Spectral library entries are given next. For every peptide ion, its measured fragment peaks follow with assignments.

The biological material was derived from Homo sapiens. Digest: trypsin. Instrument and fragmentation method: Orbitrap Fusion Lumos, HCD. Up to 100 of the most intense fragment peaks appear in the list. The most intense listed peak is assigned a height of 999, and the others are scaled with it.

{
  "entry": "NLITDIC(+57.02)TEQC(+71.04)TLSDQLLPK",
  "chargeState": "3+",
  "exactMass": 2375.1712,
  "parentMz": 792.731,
  "mz": [159.092,173.128,175.119,183.150,187.145,197.128,200.139,201.123,211.144,215.139,226.155,227.176,228.134,233.129,240.098,242.150,244.095,244.166,261.124,262.087,268.165,284.123,330.165,331.127,341.219,343.144,357.251,361.155,403.196,435.171,444.208,474.238,496.737,522.201,532.255,539.288,557.293,601.332,603.261,613.330,618.346,621.275,664.344,670.378,713.421,714.417,734.359,772.916,773.410,775.378,787.405,800.452,813.439,821.443,821.945,851.475,858.462,877.982,878.485,913.536,928.474,931.484,952.527,962.502,963.491,971.527,979.529,1009.552,1012.506,1013.513,1014.576,1037.551,1041.551,1042.556,1056.525,1058.563,1068.577,1074.570,1080.595,1092.606,1119.565,1136.554,1137.556,1167.615,1186.621,1188.623,1189.606,1190.625,1239.682,1284.612,1314.650,1316.685,1317.668,1318.691,1340.727,1341.718,1446.704,1546.816,1641.870,1642.877],
  "intensity": [98,196,212,78,97,100,565,163,80,122,115,83,479,620,77,154,76,880,282,89,121,89,114,117,412,213,142,198,118,203,113,78,87,86,172,77,224,795,126,77,124,128,77,159,103,254,171,76,104,114,102,396,92,719,999,475,117,161,363,234,128,108,108,153,159,109,381,146,106,112,238,85,123,164,209,261,79,87,82,168,83,78,142,106,113,270,119,108,148,83,108,144,125,105,128,169,85,81,363,489],
  "label": ["","","","","","","a2","","","","y2-H2O","","b2","","","","","y2","","","","","internal-ITD","internal-SDQ","b3","","y3","","","","internal-LSDQ","","","","","b5-H2O","b5","","","","","","","b6","y6","","","","","","","y7","","","","","","","","y8","","","","","","","","","","","y9","","","","","","","","","","","","","","","y10","","","","","","y11","","","","","","","",""]
}
ID confidence: 90%